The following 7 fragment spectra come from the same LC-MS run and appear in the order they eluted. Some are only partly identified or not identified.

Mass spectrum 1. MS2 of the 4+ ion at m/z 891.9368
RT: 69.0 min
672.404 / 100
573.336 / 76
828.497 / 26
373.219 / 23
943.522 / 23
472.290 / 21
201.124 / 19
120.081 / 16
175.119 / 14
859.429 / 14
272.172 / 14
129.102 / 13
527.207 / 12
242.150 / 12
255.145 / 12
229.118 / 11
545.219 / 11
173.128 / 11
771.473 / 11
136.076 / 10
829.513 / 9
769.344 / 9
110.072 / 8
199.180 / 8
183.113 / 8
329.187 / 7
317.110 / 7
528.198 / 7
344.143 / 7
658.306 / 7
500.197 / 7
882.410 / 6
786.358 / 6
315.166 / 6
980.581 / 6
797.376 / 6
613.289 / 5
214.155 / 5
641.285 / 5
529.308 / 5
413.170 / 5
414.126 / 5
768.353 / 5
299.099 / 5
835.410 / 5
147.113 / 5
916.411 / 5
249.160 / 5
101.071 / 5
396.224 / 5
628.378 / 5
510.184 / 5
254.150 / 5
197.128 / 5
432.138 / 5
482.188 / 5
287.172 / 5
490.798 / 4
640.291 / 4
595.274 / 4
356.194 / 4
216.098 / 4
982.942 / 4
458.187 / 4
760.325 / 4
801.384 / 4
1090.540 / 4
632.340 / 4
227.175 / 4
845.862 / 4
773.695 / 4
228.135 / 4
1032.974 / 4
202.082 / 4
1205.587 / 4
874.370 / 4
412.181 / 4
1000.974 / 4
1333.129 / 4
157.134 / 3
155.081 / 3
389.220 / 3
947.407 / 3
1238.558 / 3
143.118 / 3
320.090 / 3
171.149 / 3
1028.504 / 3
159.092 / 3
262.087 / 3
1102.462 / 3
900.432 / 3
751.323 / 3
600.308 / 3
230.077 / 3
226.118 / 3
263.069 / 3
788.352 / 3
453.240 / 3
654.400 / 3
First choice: LDDNSIQLFGPGIQPHHC(cam)DLTN(deam)M(ox)DGVVTVTPR as its M+1 isotope
Assignment confidence: 50%
Next best: LDDNSIQLFGPGIQPHHC(cam)DLTNM(ox)DGVVTVTPR as its M+2 isotope [35%]
Identified fragments (top candidate): y6 at 672.404; y5 at 573.336; y8 at 828.497; y3 at 373.219; y9 at 943.522; y4 at 472.290; a2 at 201.124; Imm-F at 120.081; y1 at 175.119; y2 at 272.172; b5-H2O at 527.207; IQ internal at 242.150; y2-NH3 at 255.145; b2 at 229.118; b5 at 545.219; y7 at 771.473; b7-NH3 at 769.344; Imm-H at 110.072; DNS internal at 317.110; b5-NH3 at 528.198; b3 at 344.143; b6 at 658.306; b7 at 786.358; NSI internal at 315.166; IQ-CO internal at 214.155; b6-NH3 at 641.285; b7-H2O at 768.353; DNS-H2O internal at 299.099; y16 2+ at 916.411; Imm-Q at 101.071; PGIQ internal at 396.224; DDNS internal at 432.138; y5 2+ at 287.172; b6-H2O at 640.291; y3-NH3 at 356.194; b4 at 458.187; PHHC(cam)DL internal at 760.325; y4-NH3 2+ at 228.135; NS internal at 202.082; y11 at 1205.587; y24 2+ at 1333.129; GP internal at 155.081; QLF internal at 389.220; M(ox)DG internal at 320.090; b9-H2O at 1028.504; DN internal at 230.077; QP internal at 226.118; N(deam)M(ox) internal at 263.069; y6-H2O at 654.400

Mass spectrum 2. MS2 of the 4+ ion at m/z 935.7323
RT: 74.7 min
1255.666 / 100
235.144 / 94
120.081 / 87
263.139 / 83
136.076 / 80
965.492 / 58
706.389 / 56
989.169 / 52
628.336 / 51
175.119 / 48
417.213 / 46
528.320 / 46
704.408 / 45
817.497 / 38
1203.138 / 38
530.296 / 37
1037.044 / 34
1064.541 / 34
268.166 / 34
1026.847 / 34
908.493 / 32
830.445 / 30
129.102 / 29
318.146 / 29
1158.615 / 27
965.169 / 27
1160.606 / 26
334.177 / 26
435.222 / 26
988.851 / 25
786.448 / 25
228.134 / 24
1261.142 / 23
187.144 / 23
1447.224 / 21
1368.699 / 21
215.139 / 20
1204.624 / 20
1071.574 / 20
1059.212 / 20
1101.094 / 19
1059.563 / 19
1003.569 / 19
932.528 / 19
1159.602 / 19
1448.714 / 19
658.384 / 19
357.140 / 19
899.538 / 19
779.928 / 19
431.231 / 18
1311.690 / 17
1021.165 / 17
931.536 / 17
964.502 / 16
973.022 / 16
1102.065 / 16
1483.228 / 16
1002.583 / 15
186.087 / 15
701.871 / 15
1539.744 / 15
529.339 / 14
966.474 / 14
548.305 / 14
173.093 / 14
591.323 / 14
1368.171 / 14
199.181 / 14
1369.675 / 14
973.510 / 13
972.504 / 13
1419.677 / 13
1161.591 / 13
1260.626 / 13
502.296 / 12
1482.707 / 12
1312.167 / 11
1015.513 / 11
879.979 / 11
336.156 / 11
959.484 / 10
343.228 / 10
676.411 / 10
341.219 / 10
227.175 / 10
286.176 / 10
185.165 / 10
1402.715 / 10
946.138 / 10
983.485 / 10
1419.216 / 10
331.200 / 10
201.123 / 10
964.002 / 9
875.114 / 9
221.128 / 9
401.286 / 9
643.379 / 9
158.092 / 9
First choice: RVYATILNAGTNTDGFKEQGVTFPSGDIQEQLIR as its M+1 isotope
Assignment confidence: 65%
Next best: RVYATILNAGTN(deam)TDGFKEQGVTFPSGDIQEQLIR [15%]
Identified fragments (top candidate): y11 at 1255.666; b2-NH3 2+ at 120.081; Imm-Y at 136.076; y11 2+ at 628.336; y1 at 175.119; b6 at 704.408; b7 at 817.497; b10 2+ at 530.296; ATI-H2O internal at 268.166; y15 2+ at 830.445; YAT-H2O internal at 318.146; y10 at 1158.615; VYA internal at 334.177; VYAT internal at 435.222; y6 at 786.448; y9 at 1071.574; y5 at 658.384; PSGD internal at 357.140; y7 at 899.538; b8 at 931.536; b9 at 1002.583; y12 2+ at 701.871; y4 at 529.339; b5 at 591.323; YAT internal at 336.156; a6 at 676.411; ILN internal at 341.219; ATI internal at 286.176; y12 at 1402.715; y3 at 401.286; y1-NH3 at 158.092

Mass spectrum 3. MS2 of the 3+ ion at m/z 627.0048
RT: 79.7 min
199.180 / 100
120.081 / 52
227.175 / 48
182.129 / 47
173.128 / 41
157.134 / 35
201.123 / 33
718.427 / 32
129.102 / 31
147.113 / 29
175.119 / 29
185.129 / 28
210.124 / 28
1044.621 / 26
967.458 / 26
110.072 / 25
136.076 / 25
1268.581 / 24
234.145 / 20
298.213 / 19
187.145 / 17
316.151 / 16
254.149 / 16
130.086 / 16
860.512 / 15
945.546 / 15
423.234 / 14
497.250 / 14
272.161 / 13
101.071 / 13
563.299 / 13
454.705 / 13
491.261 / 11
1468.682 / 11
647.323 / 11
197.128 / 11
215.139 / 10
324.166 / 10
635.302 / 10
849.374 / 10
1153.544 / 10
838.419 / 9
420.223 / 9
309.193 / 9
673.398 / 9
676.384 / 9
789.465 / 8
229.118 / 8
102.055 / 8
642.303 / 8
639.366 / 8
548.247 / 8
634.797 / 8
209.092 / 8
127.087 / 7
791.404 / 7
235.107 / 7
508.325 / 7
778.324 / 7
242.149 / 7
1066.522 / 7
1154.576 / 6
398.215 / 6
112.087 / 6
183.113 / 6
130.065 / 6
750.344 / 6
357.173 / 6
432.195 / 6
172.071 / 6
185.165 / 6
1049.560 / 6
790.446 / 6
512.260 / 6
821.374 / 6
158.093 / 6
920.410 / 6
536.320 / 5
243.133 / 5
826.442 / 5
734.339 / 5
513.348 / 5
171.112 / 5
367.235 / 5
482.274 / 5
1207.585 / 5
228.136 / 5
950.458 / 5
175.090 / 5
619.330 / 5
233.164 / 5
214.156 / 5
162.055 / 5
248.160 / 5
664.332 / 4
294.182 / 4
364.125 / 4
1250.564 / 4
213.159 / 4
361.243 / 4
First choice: LIALSIDSVED(-h2o)HLAWSK
Assignment confidence: 80%
Identified fragments: a2 at 199.180; b2 at 227.175; y1-H2O at 129.102; y1 at 147.113; y8 at 967.458; Imm-H at 110.072; y11 at 1268.581; y2 at 234.145; b3 at 298.213; SID internal at 316.151; ALS-H2O internal at 254.149; y1-NH3 at 130.086; ALS internal at 272.161; y4 at 491.261; y13 at 1468.682; y11 2+ M+1 at 635.302; y10 at 1153.544; y7 at 838.419; y3 at 420.223; Imm-E at 102.055; y11 2+ at 634.797; y14 2+ at 791.404; y9 at 1066.522; ED(-h2o)H internal at 364.125; y11-H2O at 1250.564

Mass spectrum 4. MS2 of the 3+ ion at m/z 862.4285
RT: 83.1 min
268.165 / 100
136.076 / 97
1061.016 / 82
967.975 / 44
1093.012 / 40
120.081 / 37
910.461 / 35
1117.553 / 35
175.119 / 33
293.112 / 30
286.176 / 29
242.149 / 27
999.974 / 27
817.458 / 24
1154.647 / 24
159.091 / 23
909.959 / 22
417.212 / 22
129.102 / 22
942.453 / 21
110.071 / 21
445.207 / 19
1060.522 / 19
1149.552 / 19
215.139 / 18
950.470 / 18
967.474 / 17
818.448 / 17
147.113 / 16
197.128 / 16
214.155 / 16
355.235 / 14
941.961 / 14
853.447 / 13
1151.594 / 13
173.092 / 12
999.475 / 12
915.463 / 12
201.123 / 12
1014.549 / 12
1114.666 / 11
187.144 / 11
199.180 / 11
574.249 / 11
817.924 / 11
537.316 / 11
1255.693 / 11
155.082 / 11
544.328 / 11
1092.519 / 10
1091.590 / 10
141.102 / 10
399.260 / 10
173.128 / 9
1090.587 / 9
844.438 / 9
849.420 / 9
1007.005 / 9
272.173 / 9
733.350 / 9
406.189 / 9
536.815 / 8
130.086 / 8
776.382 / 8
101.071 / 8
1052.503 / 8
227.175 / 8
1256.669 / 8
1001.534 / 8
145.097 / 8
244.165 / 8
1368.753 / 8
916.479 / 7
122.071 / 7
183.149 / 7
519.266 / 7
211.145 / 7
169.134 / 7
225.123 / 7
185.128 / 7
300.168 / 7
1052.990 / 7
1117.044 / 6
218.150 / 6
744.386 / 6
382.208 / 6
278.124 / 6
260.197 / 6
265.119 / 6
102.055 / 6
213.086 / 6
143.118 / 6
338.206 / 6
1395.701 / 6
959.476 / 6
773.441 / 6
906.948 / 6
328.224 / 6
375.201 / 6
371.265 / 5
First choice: ATILWDN(deam)AFSEM(ox)DRVPFVVAER as its M+2 isotope
Assignment confidence: 85%
Next best: ATILWDNAFSEM(ox)DRVPFVVAER as its M+3 isotope [5%]
Identified fragments (top candidate): b3-H2O at 268.165; y18 2+ at 1093.012; Imm-F at 120.081; y19-CH4SO 2+ at 1117.553; y1 at 175.119; b3 at 286.176; y17 2+ at 999.974; y7 at 817.458; Imm-W at 159.091; y16 2+ at 942.453; y19 2+ at 1149.552; b2 at 173.092; y9 2+ M+1 at 537.316; b2-H2O at 155.082; b4 at 399.260; y14 2+ at 849.420; y9 2+ at 536.815; a2 at 145.097; Imm-E at 102.055; TIL internal at 328.224; y3 at 375.201; a4 at 371.265

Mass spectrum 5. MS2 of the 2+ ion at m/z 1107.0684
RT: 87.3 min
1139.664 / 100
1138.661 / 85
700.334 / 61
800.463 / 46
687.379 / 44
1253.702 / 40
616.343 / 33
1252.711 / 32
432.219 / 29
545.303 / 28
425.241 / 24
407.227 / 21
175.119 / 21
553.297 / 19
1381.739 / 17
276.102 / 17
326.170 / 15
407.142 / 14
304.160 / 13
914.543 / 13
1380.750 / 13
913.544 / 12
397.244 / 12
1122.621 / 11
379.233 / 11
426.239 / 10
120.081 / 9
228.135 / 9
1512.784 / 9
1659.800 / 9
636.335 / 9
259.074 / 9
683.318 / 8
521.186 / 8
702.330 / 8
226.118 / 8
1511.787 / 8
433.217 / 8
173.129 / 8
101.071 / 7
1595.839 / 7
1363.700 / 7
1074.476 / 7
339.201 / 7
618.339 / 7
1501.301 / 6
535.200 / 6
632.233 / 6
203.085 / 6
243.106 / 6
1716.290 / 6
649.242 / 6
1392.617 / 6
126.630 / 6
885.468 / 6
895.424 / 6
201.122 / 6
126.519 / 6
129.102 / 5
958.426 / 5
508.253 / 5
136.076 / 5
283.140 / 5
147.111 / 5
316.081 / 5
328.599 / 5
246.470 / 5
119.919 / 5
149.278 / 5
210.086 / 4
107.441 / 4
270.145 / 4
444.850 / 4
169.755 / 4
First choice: Q(deam)LTVQMMQNPQILAALQER
Assignment confidence: 65%
Next best: QLTVQMMQN(deam)PQILAALQER [20%]; QLTVQMMQ(deam)NPQILAALQER [10%]
Identified fragments (top candidate): y10 M+1 at 1139.664; y10 at 1138.661; y7 at 800.463; y6 at 687.379; y5 at 616.343; y11 at 1252.711; y3 at 432.219; y4 at 545.303; b4-H2O at 425.241; y1 at 175.119; b5-H2O at 553.297; b3-H2O at 326.170; y2 at 304.160; y8 M+1 at 914.543; y12 at 1380.750; y8 at 913.544; VQ internal at 228.135; y13 M+1 at 1512.784; PQ internal at 226.118; y13 at 1511.787; TV-CO internal at 173.129; Imm-Q at 101.071; PQI internal at 339.201; y11-NH3 2+ at 618.339; TV internal at 201.122

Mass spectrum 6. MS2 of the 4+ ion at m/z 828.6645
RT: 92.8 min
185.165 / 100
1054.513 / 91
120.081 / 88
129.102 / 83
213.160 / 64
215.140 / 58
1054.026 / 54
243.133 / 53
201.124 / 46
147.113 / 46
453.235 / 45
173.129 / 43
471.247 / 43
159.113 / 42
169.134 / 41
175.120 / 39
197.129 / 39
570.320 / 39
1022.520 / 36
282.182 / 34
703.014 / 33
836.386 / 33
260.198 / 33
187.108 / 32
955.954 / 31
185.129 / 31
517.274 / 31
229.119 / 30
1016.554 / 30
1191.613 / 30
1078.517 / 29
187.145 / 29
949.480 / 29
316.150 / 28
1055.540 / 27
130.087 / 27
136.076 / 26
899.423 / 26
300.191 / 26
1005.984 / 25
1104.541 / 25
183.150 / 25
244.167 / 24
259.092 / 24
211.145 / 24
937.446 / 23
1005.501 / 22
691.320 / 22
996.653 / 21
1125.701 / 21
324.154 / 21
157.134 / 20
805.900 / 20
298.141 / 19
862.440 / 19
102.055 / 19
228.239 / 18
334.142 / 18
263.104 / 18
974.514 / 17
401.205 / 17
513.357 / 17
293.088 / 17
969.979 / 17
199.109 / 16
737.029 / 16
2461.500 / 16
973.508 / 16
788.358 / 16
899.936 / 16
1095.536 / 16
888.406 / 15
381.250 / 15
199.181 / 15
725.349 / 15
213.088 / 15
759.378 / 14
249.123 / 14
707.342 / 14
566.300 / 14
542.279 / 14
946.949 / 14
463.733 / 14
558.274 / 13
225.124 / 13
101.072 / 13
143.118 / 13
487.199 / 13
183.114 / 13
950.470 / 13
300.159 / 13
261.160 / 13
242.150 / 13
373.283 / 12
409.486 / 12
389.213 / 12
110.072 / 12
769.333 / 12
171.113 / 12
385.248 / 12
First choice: VLSVEEFDALTPVIESSLHQVESM(ox)HGAGNAK as its M+1 isotope
Assignment confidence: 90%
Identified fragments: a2 at 185.165; Imm-F at 120.081; y1-H2O at 129.102; b2 at 213.160; y20 2+ at 1054.026; y2-NH3 at 201.124; y1 at 147.113; b3-H2O at 282.182; y20 3+ at 703.014; y18 2+ at 955.954; y6 at 517.274; SVE internal at 316.150; y1-NH3 at 130.087; y17 2+ at 899.423; b3 at 300.191; y21 2+ at 1104.541; y19 2+ at 1005.501; y13 2+ at 691.320; SVE-H2O internal at 298.141; Imm-E at 102.055; FDA internal at 334.142; DALT internal at 401.205; y21-H2O 2+ at 1095.536; y9 at 888.406; b4-H2O at 381.250; y18-H2O 2+ at 946.949; Imm-Q at 101.072; DAL internal at 300.159; y4 at 389.213; Imm-H at 110.072

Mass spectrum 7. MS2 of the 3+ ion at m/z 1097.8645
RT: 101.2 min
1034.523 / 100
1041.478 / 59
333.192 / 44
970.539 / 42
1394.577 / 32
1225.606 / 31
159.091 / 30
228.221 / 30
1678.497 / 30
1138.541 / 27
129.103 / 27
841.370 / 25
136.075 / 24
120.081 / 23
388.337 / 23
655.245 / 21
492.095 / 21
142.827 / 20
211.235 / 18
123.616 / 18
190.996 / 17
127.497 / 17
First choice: KFSQTVLGADSEALTDSWEALSLDTEYWK as its M+1 isotope
Assignment confidence: 60%
Identified fragments: y8 at 1041.478; y2 at 333.192; y10 at 1225.606; Imm-W at 159.091; y1-H2O at 129.103; y6 at 841.370; Imm-Y at 136.075; Imm-F at 120.081

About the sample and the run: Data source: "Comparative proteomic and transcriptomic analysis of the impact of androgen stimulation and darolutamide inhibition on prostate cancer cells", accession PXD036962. Taxon: Homo sapiens. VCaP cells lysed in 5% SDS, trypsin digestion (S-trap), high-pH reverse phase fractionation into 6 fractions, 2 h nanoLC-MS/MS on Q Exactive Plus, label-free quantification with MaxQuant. Recorded for this sample: strain: VCaP; material: prostate cancer cell line. Protease: trypsin. Spectra from Q Exactive Plus, fragmentation method HCD.